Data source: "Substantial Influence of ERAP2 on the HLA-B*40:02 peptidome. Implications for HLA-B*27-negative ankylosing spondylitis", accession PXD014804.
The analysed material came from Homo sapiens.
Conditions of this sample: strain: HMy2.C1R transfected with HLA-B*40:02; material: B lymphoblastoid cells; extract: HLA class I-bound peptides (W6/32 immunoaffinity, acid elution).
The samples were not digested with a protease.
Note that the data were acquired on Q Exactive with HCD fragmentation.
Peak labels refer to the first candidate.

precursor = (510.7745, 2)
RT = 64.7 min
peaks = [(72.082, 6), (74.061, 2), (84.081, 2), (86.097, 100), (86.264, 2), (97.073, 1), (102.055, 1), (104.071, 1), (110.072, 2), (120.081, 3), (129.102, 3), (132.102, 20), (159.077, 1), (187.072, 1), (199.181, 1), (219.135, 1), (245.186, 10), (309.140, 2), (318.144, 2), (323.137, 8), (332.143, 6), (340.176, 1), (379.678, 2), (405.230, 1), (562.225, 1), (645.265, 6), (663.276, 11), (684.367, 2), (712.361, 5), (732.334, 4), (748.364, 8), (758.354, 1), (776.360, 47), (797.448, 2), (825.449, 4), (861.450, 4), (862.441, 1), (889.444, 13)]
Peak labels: 74.061 is T immonium | 86.097 is L/I immonium | 102.055 is E immonium | 132.102 is y(1) | 245.186 is y(2) | 323.137 is b(5)-H2O^2 | 332.143 is b(5)^2 | 379.678 is b(6)-H2O^2 | 562.225 is b(4) | 645.265 is b(5)-H2O | 663.276 is b(5) | 712.361 is b(6)-CH4SO | 748.364 is a(6) | 758.354 is b(6)-H2O | 776.360 is b(6) | 825.449 is b(7)-CH4SO | 861.450 is a(7) | 889.444 is b(7)
Interpretation: REM[+15.9949]ETLIL - probable, 95%
Mods: oxidation on M3
Elemental formula: C43H77N11O15S
Theoretical neutral mass: 1019.5321 Da
Precursor error: +2.3 ppm
Bond coverage: 4 of 7
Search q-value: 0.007
Protein match: G2/mitotic-specific cyclin-B2 (CCNB2, O95067)
Location: 247-254
Species: Homo sapiens
Stretches of unproven order: R1-E4